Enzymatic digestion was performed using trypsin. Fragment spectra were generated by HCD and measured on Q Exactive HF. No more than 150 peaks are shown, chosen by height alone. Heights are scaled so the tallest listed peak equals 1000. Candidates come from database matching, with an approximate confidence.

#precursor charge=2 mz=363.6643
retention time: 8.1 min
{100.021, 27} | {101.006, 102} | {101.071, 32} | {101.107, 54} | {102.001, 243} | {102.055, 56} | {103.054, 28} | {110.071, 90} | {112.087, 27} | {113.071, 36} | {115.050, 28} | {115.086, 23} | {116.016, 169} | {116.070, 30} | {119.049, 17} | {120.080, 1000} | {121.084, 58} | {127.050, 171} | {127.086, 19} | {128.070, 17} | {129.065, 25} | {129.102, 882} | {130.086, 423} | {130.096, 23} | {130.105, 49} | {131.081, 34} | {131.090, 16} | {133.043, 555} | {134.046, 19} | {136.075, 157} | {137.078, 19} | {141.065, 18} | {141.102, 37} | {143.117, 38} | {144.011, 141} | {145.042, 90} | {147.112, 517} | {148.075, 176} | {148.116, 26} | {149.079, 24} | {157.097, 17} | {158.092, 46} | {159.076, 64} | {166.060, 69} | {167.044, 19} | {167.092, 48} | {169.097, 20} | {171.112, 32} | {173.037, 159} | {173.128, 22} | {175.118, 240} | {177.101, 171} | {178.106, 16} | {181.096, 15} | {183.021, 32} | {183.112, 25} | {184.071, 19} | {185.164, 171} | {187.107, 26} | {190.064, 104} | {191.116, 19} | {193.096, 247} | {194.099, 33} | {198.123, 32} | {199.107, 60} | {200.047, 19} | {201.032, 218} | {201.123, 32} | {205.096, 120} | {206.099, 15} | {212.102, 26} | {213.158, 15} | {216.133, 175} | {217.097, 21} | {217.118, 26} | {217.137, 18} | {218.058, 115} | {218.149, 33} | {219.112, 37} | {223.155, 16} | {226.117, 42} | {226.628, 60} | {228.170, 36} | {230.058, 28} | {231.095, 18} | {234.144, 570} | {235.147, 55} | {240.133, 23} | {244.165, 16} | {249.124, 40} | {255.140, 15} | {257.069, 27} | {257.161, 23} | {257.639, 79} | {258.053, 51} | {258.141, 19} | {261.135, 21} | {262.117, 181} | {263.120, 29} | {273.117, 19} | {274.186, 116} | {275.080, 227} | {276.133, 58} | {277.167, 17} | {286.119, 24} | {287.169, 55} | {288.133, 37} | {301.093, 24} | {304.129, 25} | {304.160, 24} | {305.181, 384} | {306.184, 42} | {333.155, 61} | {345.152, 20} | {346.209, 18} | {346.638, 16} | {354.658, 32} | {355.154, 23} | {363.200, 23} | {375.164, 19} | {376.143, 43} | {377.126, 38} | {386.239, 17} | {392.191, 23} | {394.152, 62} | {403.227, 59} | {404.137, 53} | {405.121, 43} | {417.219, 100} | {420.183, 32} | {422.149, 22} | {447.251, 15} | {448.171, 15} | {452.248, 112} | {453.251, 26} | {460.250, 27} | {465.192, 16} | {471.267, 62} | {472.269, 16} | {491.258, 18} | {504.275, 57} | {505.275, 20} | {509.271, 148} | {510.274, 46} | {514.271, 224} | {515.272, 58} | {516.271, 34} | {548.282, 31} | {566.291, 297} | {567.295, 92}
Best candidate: C[Carbamidomethyl]GGFASK
Posterior probability: 99%
Precursor mass error: -3.6 ppm
Matched intensity: 58%
Observed mass: 725.314 Da
Peak labels:
101.107 imm(K)
115.050 internal GG
120.080 imm(F)
121.084 imm(F) M+1
129.102 y1-H2O
130.086 y1-NH3
130.105 y1-H2O M+1
131.081 internal AS-CO
133.043 a1
134.046 a1 M+1
141.065 internal AS-H2O
147.112 y1
148.116 y1 M+1
159.076 internal AS
177.101 internal GF-CO
178.106 internal GF-CO M+1
190.064 a2
191.116 internal FA-CO
200.047 b2-H2O
205.096 internal GF
206.099 internal GF M+1
216.133 y2-H2O
217.118 y2-NH3
217.137 y2-H2O M+1
218.058 b2
219.112 internal FA
226.628 y4++
234.144 y2
235.147 y2 M+1
255.140 y5++
257.069 b3-H2O
262.117 internal GGF
263.120 internal GGF M+1
275.080 b3
276.133 internal GFA
287.169 y3-H2O
305.181 y3
306.184 y3 M+1
333.155 internal GGFA
354.658 precursor-H2O++
355.154 precursor-NH3++
394.152 a4
404.137 b4-H2O
422.149 b4
452.248 y4
453.251 y4 M+1
491.258 y5-H2O
509.271 y5
510.274 y5 M+1
548.282 y6-H2O
566.291 y6
567.295 y6 M+1